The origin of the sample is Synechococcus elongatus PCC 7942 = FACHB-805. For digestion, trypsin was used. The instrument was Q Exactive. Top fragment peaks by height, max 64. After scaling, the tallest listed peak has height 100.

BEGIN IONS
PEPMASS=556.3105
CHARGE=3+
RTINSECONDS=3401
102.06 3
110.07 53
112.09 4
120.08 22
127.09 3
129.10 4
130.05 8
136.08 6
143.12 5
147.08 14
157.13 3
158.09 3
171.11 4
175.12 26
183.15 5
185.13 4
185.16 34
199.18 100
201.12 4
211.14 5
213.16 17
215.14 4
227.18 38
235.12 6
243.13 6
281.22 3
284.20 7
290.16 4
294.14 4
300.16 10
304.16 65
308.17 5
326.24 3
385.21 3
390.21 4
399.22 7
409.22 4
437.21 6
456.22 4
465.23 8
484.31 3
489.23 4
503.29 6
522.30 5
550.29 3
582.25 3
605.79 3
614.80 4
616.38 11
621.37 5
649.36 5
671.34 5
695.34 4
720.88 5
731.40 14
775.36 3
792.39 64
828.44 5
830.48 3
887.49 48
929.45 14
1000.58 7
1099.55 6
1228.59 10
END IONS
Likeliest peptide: IIVIEGLHPLYDER (confidence 0.99)
Calculated monoisotopic mass: 1665.9090 Da
Precursor mass error: +0.4 ppm
Intensity explained: 73%
Bond coverage: 10 of 13
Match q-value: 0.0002
What each peak is: immonium E 102.06; immonium H 110.07; immonium R-NH3 112.09; immonium Y 136.08; int(GL-CO) 143.12; y1-NH3 158.09; int(GL) 171.11; y1 175.12; int(PL-CO) 183.15; int(IV-CO) 185.16; a2 199.18; int(PL) 211.14; int(IV) 213.16; int(IE-CO) 215.14; b2 227.18; int(HP) 235.12; int(IE) 243.13; int(IEG) 300.16; y2 304.16; int(GLH) 308.17; b3 326.24; int(VIEG) 399.22; int(EGLH) 437.21; y7-H2O++ 456.22; y7++ 465.23; int(PLYD) 489.23; y4 582.25; y10-H2O++ 605.79; y10++ 614.80; y11++ 671.34; y5 695.34; y12++ 720.88; y6-NH3 775.36; y6 792.39; y7 929.45; y9 1099.55; y10 1228.59